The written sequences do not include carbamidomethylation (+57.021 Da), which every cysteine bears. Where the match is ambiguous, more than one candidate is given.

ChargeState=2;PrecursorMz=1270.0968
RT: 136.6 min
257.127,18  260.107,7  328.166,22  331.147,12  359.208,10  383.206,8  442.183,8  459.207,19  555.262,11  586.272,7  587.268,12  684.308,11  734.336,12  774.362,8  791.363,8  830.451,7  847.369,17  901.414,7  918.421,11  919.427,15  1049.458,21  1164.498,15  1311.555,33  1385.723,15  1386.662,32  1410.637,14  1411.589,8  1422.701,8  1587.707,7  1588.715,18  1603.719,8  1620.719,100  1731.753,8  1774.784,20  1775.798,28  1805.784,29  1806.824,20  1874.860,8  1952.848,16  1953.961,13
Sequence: GAQAMQFGQPLVFDMAYENYMK - very strong
Formula: C114H167N27O33S3 | Matched intensity: 43% | Cleavages seen: 15 of 21 | Protein: tRNA methyltransferase 10 homolog C (TRMT10C, Q7L0Y3) | Protein's organism: Homo sapiens | Order not fixed by the main ion series: G1-Q3, P10-L11, N19-K22
Peak assignments: [(257.127, "b3"), (260.107, "internal-MQ"), (328.166, "b4"), (331.147, "internal-QAM"), (442.183, "b5-NH3"), (459.207, "b5"), (555.262, "y4"), (587.268, "b6"), (684.308, "y5"), (734.336, "b7"), (791.363, "b8"), (847.369, "y6"), (901.414, "b9-H2O"), (918.421, "y7"), (919.427, "b9"), (1049.458, "y8"), (1164.498, "y9"), (1311.555, "y10"), (1410.637, "y11"), (1603.719, "y13-NH3")]

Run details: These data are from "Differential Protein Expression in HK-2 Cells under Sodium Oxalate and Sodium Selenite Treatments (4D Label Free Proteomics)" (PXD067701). Biological source: Homo sapiens. Recorded for this sample: strain: HK-2; material: cells. The digestion used trypsin. Acquisition details: instrument Q Exactive, fragmentation HCD.